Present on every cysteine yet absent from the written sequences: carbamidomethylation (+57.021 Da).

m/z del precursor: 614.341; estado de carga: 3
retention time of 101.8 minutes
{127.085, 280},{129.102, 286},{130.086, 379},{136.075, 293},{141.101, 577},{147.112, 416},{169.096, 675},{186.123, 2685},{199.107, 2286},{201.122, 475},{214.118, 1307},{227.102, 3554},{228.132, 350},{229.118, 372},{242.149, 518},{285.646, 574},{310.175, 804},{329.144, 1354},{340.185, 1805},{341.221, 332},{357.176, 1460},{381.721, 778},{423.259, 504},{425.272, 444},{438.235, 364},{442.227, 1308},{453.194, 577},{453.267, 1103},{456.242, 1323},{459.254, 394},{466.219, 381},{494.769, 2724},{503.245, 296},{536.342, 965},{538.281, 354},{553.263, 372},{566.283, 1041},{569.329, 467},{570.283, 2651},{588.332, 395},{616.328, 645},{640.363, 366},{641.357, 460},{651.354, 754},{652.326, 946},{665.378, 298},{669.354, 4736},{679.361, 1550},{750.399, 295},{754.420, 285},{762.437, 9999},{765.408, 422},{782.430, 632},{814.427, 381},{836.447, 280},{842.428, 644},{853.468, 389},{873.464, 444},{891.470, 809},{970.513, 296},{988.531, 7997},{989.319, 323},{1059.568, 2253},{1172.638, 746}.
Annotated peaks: 147.112 (y1), 310.175 (y2), 423.259 (y3), 536.342 (y4), 665.378 (y5), 762.437 (y6), 381.721 (y6(2+)), 891.470 (y7), 988.531 (y8), 494.769 (y8(2+)), 1059.568 (y9), 214.118 (b2), 329.144 (b3), 442.227 (b4), 570.283 (b5), 669.354 (b6), 782.430 (b7), 853.468 (b8), 129.102 (y1-H2O), 130.086 (y1-NH3), 873.464 (y7-H2O), 970.513 (y8-H2O), 553.263 (b5-NH3), 652.326 (b6-NH3), 765.408 (b7-NH3), 836.447 (b8-NH3), 186.123 (a2), 641.357 (a6), 141.101 (AP-CO internal), 169.096 (AP internal), 199.107 (PE-CO internal), 201.122 (DL-CO internal), 227.102 (PE internal), 228.132 (QV internal), 229.118 (DL internal), 242.149 (LQ internal), 340.185 (PEL internal), 357.176 (DLQ internal), 453.194 (PEPE internal), 453.267 (PELL internal), 456.242 (VDLQ internal), 566.283 (PEPEL internal), 616.328 (PELLY internal), 679.361 (PEPELL internal), 136.075 (immonium Y)
Leading candidate: NVDLQVLAPEPELLYK, 99%
Mods: none
Intensity explained: 89%
Bonds covered: 14 of 15
From protein: Polymeric immunoglobulin receptor (Pigr, O70570)

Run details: Sample details: strain: C57BL/6J; material: feces; treatment: 20% casein protein diet. Digestion: trypsin. MS/MS on Q Exactive HF, fragmentation by HCD.